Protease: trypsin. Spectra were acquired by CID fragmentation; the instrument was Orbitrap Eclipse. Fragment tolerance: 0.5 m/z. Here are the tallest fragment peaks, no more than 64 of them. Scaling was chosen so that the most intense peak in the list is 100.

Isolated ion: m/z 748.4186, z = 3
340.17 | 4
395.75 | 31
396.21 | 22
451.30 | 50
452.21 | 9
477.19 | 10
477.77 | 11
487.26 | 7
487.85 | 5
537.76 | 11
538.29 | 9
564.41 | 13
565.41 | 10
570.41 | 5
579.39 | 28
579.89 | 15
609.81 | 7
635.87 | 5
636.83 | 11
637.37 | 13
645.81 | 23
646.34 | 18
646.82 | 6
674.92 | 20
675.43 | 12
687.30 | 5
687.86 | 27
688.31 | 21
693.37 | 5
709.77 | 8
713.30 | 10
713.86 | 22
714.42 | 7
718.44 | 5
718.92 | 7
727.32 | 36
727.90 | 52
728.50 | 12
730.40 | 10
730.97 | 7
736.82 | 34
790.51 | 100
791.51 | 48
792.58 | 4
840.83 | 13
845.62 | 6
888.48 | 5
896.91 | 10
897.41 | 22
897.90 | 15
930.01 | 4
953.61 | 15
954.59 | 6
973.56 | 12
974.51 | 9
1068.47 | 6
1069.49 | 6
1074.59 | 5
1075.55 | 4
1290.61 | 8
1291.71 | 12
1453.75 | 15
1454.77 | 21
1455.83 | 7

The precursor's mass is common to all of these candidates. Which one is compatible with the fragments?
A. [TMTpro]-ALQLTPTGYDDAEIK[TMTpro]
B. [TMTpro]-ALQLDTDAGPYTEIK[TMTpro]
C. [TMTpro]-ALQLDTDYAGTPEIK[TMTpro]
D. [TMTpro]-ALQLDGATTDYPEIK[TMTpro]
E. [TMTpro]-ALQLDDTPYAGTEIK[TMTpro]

Result: D, [TMTpro]-ALQLDGATTDYPEIK[TMTpro]. b and y ions that find a matching peak: 5 for A, 5 for B, 8 for C, 15 for D and 5 for E.

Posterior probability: 0.99
Peak assignments:
395.75,y(4)^2
451.30,y(1)
452.21,y(1) iso1
477.19,y(5)^2
487.26,b(7)^2
537.76,b(8)^2
564.41,y(2)
579.39,b(9)-H2O^2
635.87,y(8)^2
636.83,b(10)-H2O^2
645.81,b(10)^2
675.43,y(3)-H2O
693.37,y(3)
718.44,b(11)-H2O^2
727.32,b(11)^2
730.40,b(4)
790.51,y(4)
791.51,y(4) iso1
840.83,b(13)^2
845.62,b(5)
897.41,b(14)^2
953.61,y(5)
954.59,y(5) iso1
973.56,b(7)
974.51,b(7) iso1
1068.47,y(6)
1074.59,b(8)
1290.61,b(10)
1453.75,b(11)